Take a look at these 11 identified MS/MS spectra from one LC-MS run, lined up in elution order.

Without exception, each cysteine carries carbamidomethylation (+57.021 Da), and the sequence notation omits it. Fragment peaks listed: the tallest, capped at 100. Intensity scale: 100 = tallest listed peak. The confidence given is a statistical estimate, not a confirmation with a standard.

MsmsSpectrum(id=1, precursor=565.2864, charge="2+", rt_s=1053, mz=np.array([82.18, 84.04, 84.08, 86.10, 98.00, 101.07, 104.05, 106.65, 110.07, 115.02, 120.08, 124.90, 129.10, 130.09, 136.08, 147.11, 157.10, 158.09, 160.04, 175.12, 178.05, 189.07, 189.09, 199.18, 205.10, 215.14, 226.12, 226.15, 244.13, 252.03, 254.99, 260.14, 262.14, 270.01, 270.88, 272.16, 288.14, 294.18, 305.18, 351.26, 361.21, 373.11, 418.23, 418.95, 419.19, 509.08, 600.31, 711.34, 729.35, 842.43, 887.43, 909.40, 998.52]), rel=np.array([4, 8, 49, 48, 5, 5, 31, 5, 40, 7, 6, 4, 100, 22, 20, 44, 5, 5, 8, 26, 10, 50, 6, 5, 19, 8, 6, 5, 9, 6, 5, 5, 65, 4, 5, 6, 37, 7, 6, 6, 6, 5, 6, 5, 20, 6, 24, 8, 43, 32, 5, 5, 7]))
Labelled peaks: 147.11 [y1 +K]; 305.18 [y3 +SA]; 600.31 [y6 +GTH]; 729.35 [y7 +E]; 842.43 [y8 +I]; 998.52 [y10 +GV]; 189.07 [b2 +MG]; 288.14 [b3 +V]; 129.10 [y1-H2O]; 130.09 [y1-NH3]; 711.34 [y7-H2O]; 260.14 [a3]; 157.10 [GV internal]; 84.04 [imm E-H2O]; 84.08 [imm K-NH3]; 86.10 [imm L/I]; 104.05 [imm M]; 110.07 [imm H]
Best candidate: MGVIEGTHSAK (confident)
Calculated mass: 1128.5597 Da

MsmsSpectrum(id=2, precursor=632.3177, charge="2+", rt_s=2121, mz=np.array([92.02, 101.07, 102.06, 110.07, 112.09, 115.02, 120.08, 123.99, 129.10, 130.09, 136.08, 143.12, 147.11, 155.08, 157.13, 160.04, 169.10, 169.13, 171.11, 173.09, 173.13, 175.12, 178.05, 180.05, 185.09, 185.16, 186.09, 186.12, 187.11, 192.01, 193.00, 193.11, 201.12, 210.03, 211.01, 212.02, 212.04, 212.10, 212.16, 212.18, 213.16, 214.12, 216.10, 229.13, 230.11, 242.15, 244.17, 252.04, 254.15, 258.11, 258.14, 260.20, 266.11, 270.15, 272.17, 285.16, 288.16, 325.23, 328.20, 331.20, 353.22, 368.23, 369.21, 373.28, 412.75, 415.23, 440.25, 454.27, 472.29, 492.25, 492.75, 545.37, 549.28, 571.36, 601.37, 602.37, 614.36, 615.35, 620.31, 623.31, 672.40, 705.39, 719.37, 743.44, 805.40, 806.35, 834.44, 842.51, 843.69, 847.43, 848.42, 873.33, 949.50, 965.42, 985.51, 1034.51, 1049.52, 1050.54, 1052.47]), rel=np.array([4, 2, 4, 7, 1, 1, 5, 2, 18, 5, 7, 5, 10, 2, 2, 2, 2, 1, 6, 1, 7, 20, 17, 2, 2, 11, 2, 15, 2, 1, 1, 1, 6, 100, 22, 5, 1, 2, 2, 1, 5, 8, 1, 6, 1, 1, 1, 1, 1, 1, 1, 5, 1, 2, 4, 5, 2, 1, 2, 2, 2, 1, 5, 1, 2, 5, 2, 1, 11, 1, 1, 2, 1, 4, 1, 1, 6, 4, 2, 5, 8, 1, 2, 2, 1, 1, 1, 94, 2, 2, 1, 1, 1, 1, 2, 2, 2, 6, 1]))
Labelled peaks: 147.11 [y1 +K]; 260.20 [y2 +L]; 373.28 [y3 +L]; 545.37 [y5 +TA]; 705.39 [y6 +C]; 834.44 [y7 +E]; 1034.51 [y9 +AE]; 230.11 [b2 +QT]; 129.10 [y1-H2O]; 130.09 [y1-NH3]; 212.10 [b2-H2O]; 873.33 [b8-H2O]; 101.07 [a1]; 623.31 [precursor-H2O 2+]; 102.06 [imm E]
Best candidate: QTAEECTALLK (fairly confident)
Calculated mass: 1262.6177 Da

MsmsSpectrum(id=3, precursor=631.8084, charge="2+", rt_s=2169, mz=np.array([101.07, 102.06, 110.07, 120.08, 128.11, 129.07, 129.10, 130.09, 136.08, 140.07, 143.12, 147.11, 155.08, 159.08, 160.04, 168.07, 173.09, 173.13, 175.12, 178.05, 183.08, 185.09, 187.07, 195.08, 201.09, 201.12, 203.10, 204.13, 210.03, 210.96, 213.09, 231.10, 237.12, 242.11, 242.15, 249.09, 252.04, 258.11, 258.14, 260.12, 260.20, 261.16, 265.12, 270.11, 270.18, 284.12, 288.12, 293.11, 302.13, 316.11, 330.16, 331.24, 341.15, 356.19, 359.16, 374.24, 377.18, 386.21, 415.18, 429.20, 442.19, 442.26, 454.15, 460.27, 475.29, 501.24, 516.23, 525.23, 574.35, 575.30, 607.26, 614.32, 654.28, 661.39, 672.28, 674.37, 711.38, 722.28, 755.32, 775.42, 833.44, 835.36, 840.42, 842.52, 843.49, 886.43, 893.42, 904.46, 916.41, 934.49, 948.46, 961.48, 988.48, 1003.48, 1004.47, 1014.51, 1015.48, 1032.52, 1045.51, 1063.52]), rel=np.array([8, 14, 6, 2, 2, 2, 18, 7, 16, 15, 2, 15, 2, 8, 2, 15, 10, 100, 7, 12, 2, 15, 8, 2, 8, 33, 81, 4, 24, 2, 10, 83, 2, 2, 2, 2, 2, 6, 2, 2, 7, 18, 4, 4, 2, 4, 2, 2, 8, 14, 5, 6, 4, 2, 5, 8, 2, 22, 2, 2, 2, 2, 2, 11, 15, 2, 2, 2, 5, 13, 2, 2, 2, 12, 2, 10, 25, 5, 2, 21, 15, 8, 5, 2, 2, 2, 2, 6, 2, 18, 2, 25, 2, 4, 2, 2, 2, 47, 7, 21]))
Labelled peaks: 147.11 [y1 +K]; 260.20 [y2 +L]; 331.24 [y3 +A]; 460.27 [y4 +E]; 575.30 [y5 +D]; 674.37 [y6 +V]; 775.42 [y7 +T]; 904.46 [y8 +E]; 961.48 [y9 +G]; 1032.52 [y10 +A]; 231.10 [b2 +TE]; 302.13 [b3 +A]; 359.16 [b4 +G]; 129.10 [y1-H2O]; 130.09 [y1-NH3]; 442.26 [y4-H2O]; 1014.51 [y10-H2O]; 213.09 [b2-H2O]; 284.12 [b3-H2O]; 341.15 [b4-H2O]; 203.10 [a2]; 258.11 [EAG internal]; 270.11 [GET-H2O internal]; 288.12 [GET internal]; 316.11 [DEA internal]; 330.16 [ETV internal]; 415.18 [VDEA internal]; 429.20 [DEAL internal]; 102.06 [imm E]
Best candidate: TEAGETVDEALK (confident)
Calculated mass: 1261.6038 Da

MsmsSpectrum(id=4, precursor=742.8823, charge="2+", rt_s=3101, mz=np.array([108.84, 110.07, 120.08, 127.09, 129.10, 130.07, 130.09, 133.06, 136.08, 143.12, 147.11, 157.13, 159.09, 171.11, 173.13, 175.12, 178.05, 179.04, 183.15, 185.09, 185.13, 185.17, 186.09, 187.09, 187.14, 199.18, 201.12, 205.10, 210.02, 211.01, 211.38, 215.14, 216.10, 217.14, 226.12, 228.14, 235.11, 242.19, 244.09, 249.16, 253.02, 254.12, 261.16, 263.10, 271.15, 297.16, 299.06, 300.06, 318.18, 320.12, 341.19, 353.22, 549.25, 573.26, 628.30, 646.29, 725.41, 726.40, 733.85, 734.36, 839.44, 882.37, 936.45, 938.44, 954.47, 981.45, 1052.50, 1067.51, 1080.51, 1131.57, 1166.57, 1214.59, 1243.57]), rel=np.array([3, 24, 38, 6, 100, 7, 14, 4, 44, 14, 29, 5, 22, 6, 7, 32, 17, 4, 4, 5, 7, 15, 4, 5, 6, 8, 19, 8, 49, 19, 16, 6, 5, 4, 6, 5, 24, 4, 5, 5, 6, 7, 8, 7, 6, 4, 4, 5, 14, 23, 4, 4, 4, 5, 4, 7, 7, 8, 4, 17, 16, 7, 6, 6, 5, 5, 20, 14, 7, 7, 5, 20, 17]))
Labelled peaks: 147.11 [y1 +K]; 261.16 [y2 +N]; 549.25 [y5 +CGA]; 882.37 [y8 +DAF]; 981.45 [y9 +V]; 1080.51 [y10 +V]; 1243.57 [y11 +Y]; 242.19 [b2 +KL]; 129.10 [y1-H2O]; 130.09 [y1-NH3]; 734.36 [precursor-NH3 2+]; 120.08 [imm F]; 136.08 [imm Y]
Best candidate: KLYVVDAFCGANK (confident)
Calculated mass: 1483.7493 Da

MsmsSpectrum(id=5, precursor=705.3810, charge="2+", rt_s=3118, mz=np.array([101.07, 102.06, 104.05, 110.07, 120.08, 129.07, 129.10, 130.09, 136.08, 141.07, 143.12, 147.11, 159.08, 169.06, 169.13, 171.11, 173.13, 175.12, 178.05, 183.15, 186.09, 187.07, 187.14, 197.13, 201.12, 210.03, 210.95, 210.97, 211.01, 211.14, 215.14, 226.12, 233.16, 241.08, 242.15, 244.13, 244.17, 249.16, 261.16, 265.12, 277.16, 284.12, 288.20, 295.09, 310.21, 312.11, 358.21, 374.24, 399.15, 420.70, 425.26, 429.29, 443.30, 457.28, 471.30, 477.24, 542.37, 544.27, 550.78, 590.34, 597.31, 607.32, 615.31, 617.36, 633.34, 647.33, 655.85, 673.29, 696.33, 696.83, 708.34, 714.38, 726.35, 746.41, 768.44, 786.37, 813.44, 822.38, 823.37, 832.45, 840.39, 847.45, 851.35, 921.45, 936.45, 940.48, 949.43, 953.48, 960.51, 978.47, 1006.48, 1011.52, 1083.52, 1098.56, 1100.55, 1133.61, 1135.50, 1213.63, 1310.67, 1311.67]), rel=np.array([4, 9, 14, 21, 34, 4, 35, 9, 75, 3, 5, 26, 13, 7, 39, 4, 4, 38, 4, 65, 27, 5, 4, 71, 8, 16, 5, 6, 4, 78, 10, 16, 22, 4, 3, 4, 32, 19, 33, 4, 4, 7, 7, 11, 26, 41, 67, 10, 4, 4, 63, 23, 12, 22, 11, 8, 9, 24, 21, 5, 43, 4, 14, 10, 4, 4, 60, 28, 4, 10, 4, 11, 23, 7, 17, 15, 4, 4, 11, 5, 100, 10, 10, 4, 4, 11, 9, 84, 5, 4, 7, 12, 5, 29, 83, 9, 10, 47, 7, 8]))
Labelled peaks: 175.12 [y1 +R]; 288.20 [y2 +I]; 425.26 [y3 +H]; 597.31 [y5 +GD]; 726.35 [y6 +E]; 840.39 [y7 +N]; 420.70 [y7 2+]; 953.48 [y8 +I]; 477.24 [y8 2+]; 1100.55 [y9 +F]; 550.78 [y9 2+]; 1213.63 [y10 +L]; 607.32 [y10 2+]; 1310.67 [y11 +P]; 655.85 [y11 2+]; 197.13 [b2 +VP]; 310.21 [b3 +L]; 457.28 [b4 +F]; 813.44 [b7 +INE]; 708.34 [y6-H2O]; 822.38 [y7-H2O]; 823.37 [y7-NH3]; 936.45 [y8-NH3]; 1083.52 [y9-NH3]; 647.33 [y11-NH3 2+]; 169.13 [a2]; 429.29 [a4]; 159.08 [EG-CO internal]; 169.06 [EG-H2O internal]; 183.15 [PL-CO internal]; 187.07 [EG internal]; 211.14 [PL internal]; 358.21 [PLF internal]; 471.30 [PLFI internal]; 714.38 [PLFINE internal]; 102.06 [imm E]; 110.07 [imm H]; 120.08 [imm F]; 1311.67 [y11 isotope]
Best candidate: VPLFINEGDHIR (confident)
Calculated mass: 1408.7463 Da

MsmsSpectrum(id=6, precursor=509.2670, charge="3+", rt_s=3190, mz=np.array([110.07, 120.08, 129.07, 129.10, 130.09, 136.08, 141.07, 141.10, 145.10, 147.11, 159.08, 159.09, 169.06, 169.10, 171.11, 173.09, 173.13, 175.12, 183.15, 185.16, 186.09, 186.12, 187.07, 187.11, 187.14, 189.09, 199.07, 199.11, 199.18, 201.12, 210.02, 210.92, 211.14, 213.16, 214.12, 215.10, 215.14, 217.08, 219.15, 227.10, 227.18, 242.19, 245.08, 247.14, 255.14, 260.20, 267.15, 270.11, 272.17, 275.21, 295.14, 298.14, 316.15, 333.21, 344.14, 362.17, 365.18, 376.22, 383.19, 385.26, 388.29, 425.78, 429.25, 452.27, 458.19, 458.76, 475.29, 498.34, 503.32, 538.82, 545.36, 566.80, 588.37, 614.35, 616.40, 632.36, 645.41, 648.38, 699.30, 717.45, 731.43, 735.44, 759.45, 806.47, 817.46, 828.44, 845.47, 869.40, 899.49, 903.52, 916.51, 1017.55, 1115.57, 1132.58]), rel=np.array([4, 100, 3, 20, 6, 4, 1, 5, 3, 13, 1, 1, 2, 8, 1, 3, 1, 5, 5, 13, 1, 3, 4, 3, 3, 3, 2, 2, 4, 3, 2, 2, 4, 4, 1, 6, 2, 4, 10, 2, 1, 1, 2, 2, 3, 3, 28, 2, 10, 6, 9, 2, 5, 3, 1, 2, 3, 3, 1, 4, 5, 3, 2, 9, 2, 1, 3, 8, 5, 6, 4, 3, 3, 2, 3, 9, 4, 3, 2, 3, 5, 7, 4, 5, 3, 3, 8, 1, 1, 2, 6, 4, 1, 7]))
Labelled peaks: 147.11 [y1 +K]; 275.21 [y2 +K]; 388.29 [y3 +I]; 503.32 [y4 +D]; 632.36 [y5 +E]; 731.43 [y6 +V]; 845.47 [y7 +N]; 916.51 [y8 +A]; 458.76 [y8 2+]; 1017.55 [y9 +T]; 1132.58 [y10 +D]; 566.80 [y10 2+]; 295.14 [b2 +FF]; 129.10 [y1-H2O]; 130.09 [y1-NH3]; 614.35 [y5-H2O]; 828.44 [y7-NH3]; 899.49 [y8-NH3]; 267.15 [a2]; 145.10 [TA-CO internal]; 173.09 [TA internal]; 186.09 [AN internal]; 186.12 [NV-CO internal]; 187.11 [VD-CO internal]; 189.09 [DT-CO internal]; 199.07 [DT-H2O internal]; 214.12 [NV internal]; 215.10 [VD internal]; 217.08 [DT internal]; 219.15 [FV-CO internal]; 242.19 [IK internal]; 245.08 [ED internal]; 247.14 [FV internal]; 344.14 [VED internal]; 362.17 [FVD internal]; 458.19 [NVED internal]; 120.08 [imm F]
Best candidate: FFVDTANVEDIKK (confident)
Calculated mass: 1524.7824 Da

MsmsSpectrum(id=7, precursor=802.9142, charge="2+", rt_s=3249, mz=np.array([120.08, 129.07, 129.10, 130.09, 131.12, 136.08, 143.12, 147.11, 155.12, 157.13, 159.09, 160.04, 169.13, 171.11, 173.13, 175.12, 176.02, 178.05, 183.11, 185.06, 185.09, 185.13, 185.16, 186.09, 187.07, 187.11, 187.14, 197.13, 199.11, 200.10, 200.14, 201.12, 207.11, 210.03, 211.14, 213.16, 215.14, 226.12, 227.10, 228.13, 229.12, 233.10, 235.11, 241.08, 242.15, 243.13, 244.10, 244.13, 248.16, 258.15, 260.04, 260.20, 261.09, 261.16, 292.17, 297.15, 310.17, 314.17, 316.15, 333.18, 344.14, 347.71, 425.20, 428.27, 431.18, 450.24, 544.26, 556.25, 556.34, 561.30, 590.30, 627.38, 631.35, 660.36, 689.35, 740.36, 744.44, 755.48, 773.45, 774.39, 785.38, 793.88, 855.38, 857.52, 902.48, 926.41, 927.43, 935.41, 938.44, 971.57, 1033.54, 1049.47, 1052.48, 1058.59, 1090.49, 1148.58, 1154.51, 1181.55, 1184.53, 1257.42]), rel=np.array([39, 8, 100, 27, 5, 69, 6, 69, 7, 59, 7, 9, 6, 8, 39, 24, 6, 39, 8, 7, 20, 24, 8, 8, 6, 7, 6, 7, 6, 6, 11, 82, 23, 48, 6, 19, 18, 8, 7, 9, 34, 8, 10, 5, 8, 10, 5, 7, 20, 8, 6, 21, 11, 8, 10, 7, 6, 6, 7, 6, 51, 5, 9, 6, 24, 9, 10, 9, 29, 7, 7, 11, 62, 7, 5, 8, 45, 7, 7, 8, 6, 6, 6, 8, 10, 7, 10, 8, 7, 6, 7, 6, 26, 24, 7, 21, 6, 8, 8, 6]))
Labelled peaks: 175.12 [y1 +R]; 333.18 [y3 +AS]; 631.35 [y7]; 744.44 [y8 +I]; 857.52 [y9 +L]; 971.57 [y10 +N]; 1058.59 [y11 +S]; 201.12 [b2 +VT]; 316.15 [b3 +D]; 428.27 [y4-H2O]; 183.11 [b2-H2O]; 173.13 [a2]
Best candidate: VTDSGSSNLIGGALASR (confident)
Calculated mass: 1603.8166 Da

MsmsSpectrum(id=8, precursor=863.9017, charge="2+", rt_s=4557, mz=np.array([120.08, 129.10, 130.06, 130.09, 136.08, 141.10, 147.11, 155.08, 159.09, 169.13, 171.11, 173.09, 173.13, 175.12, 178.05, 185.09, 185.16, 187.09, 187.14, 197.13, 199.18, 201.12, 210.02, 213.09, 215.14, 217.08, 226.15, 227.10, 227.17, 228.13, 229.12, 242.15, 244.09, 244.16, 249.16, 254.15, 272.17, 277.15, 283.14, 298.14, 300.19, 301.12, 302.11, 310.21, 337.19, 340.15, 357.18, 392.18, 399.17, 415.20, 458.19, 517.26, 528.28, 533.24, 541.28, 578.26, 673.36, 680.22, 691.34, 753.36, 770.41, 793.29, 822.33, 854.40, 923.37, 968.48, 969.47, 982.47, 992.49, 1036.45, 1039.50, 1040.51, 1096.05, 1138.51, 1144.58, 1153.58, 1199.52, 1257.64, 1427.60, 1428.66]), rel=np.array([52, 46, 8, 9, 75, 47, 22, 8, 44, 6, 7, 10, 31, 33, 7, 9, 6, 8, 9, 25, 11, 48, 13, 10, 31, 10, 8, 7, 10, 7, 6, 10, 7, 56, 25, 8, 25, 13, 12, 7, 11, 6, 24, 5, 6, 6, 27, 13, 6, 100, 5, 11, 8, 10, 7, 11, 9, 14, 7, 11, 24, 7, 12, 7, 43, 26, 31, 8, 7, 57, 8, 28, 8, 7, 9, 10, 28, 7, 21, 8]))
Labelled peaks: 147.11 [y1 +K]; 244.16 [y2 +P]; 822.33 [y7]; 923.37 [y8 +T]; 1036.45 [y9 +I]; 1199.52 [y10 +Y]; 415.20 [b3 +IWD]; 528.28 [b4 +L]; 691.34 [b5 +Y]; 129.10 [y1-H2O]; 130.09 [y1-NH3]; 226.15 [y2-H2O]; 272.17 [a2]; 392.18 [DLY internal]; 578.26 [WDLY internal]; 136.08 [imm Y]; 159.09 [imm W]
Best candidate: IWDLYITDSTCDPK (confident)
Calculated mass: 1725.7920 Da

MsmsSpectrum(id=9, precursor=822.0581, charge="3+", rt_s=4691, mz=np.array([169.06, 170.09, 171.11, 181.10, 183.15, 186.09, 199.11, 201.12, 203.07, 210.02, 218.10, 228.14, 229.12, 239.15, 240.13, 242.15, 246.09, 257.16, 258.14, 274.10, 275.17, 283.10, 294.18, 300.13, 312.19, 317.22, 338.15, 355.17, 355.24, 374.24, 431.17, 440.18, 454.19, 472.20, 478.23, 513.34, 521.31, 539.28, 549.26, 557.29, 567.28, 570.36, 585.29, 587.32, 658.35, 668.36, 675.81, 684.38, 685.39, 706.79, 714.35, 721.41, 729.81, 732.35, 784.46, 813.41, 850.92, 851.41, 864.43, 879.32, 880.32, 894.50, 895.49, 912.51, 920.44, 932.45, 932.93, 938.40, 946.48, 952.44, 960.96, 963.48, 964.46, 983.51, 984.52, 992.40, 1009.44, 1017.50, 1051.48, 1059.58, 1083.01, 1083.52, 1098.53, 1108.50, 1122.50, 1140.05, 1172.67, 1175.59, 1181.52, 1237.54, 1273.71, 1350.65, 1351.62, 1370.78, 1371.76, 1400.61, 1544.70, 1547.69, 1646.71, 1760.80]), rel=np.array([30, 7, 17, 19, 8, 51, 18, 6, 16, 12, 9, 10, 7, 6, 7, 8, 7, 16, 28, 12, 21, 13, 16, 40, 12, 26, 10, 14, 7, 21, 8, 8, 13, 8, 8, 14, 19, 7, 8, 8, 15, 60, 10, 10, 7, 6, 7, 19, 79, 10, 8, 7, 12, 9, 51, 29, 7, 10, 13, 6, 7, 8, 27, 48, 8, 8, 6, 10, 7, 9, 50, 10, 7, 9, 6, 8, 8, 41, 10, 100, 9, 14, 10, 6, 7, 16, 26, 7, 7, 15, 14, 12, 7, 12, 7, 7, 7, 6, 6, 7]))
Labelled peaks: 275.17 [y2 +QK]; 374.24 [y3 +V]; 521.31 [y4 +F]; 684.38 [y5 +Y]; 813.41 [y6 +E]; 983.51 [y8 +AV]; 1098.53 [y9 +D]; 1544.70 [y13]; 850.92 [y14 2+ +R]; 932.45 [y15 2+ +Y]; 960.96 [y16 2+ +G]; 1083.01 [y18 2+ +ML]; 1140.05 [y19 2+ +N]; 186.09 [b2 +GQ]; 300.13 [b3 +N]; 431.17 [b4 +M]; 920.44 [b8]; 1017.50 [b9 +P]; 257.16 [y2-H2O]; 258.14 [y2-NH3]; 952.44 [y16-NH3 2+]; 169.06 [b2-NH3]; 283.10 [b3-NH3]; 440.18 [EYF internal]
Best candidate: GQNMLGYRPYADDAVEYFVQK (confident)
Calculated mass: 2463.1529 Da

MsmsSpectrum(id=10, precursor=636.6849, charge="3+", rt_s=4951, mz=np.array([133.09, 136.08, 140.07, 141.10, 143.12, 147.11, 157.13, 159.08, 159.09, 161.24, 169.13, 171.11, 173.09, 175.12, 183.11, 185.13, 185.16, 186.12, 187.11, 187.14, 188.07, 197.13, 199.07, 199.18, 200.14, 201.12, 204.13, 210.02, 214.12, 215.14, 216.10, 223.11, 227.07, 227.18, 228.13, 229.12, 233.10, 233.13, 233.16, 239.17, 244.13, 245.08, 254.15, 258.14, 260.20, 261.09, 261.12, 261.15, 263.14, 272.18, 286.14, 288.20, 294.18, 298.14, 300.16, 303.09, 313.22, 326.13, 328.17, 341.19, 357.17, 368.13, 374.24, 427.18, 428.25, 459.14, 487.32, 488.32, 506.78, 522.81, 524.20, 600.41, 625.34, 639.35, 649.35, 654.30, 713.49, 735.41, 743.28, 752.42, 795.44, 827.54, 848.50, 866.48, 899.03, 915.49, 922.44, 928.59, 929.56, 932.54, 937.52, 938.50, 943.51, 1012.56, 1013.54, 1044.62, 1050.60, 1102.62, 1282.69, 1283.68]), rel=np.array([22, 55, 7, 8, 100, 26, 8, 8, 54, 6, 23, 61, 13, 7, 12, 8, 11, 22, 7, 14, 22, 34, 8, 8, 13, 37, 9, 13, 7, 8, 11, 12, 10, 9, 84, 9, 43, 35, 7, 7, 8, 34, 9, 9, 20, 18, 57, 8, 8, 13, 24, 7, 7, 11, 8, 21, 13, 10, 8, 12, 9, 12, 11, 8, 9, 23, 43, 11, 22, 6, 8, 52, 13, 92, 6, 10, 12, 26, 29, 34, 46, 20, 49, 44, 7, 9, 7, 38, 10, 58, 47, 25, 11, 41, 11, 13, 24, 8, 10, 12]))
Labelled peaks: 147.11 [y1 +K]; 204.13 [y2 +G]; 341.19 [y3 +H]; 625.34 [y6 +GNI]; 795.44 [y8 +GI]; 866.48 [y9 +A]; 937.52 [y10 +A]; 1050.60 [y11 +L]; 1282.69 [y13 +TM]; 171.11 [b2 +AV]; 357.17 [b4 +AD]; 186.12 [y2-H2O]; 187.11 [y2-NH3]; 143.12 [a2]; 228.13 [GIG internal]; 258.14 [GVT internal]; 286.14 [VAD internal]
Best candidate: AVADLGVTMLAAGIGNIHGK (confident)
Calculated mass: 1907.0299 Da
Probable second peptide in the scan: EDVTNIILNLK [z=2] - 245.08 [b2]; 260.20 [y2]; 487.32 [y4]; 600.41 [y5]; 713.49 [y6]; 827.54 [y7]

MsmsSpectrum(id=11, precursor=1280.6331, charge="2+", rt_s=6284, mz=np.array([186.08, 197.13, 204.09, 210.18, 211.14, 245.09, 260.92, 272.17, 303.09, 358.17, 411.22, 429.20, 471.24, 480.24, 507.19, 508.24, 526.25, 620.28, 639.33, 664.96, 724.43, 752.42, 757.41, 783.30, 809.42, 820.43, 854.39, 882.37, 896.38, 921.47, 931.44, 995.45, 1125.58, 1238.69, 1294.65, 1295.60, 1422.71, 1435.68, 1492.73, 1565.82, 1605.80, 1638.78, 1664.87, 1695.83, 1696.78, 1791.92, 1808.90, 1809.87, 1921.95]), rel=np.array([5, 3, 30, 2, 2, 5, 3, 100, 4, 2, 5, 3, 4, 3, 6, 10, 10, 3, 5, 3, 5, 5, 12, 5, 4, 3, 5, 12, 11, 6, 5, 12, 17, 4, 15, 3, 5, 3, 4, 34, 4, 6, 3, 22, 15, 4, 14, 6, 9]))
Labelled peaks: 272.17 [y2 +PR]; 757.41 [y7]; 1125.58 [y11]; 1238.69 [y12 +L]; 1565.82 [y15 +PTE]; 1664.87 [y16 +V]; 211.14 [b2 +IP]; 620.28 [b5 +M[Oxidation]FD]; 896.38 [b7 +FE]; 995.45 [b8 +V]; 1435.68 [b12]; 197.13 [VP internal]; 245.09 [PM[Oxidation] internal]; 507.19 [PM[Oxidation]FD internal]; 783.30 [PM[Oxidation]FDFE internal]
Best candidate: IPM[Oxidation]FDFEVPTELPGVDSGILDPR (fairly confident)
Calculated mass: 2559.2567 Da

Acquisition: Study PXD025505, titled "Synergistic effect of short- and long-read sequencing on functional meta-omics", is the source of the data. The study compares short-read, long-read and hybrid metagenomic assemblies for gene and protein prediction. For one human fecal sample from a healthy volunteer, metatranscriptomic and metaproteomic data were used to check the metagenome-based protein predictions. The single metaproteomic run is searched against the predicted protein databases. The sample: organism: human gut metagenome; material: feces; clinical group: healthy; extract: protein fraction from sequential DNA/RNA/protein extraction, in-gel tryptic digest. The proteins were cleaved with trypsin. The instrument in this experiment was Q Exactive HF.